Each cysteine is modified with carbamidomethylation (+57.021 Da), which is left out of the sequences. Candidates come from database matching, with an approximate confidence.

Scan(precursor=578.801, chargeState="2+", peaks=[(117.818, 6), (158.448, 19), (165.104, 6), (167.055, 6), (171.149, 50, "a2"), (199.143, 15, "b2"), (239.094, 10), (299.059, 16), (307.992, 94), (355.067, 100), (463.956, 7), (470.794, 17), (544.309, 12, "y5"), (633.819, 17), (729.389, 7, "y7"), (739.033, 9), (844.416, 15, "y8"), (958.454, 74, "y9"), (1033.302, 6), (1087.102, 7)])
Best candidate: VVNDNAPQTAK, probability 90%
Elemental formula: C48H81N15O18
Share of listed intensity explained: 35%
Bonds covered: 4 of 10
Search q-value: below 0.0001
Source protein: Cell division protein FtsZ (ftsZ, P0A9A8)
Taxon: Escherichia coli
Precursor neutral mass: 1155.587 Da
Residues whose order the peaks leave open: N5-A6, P7-K11

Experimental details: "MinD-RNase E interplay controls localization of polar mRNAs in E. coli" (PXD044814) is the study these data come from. Taxon: Escherichia coli. Sample details: strain: chi1488 (minicell-producing); material: minicells (cell poles); extract: anti-GFP pull-down of MS2-GFP-bound RNA, on-bead tryptic digest. Digestion was done with trypsin. Data were collected on Q Exactive Plus. Fragment peaks have been charge-reduced to 1+ wherever their charge could be determined.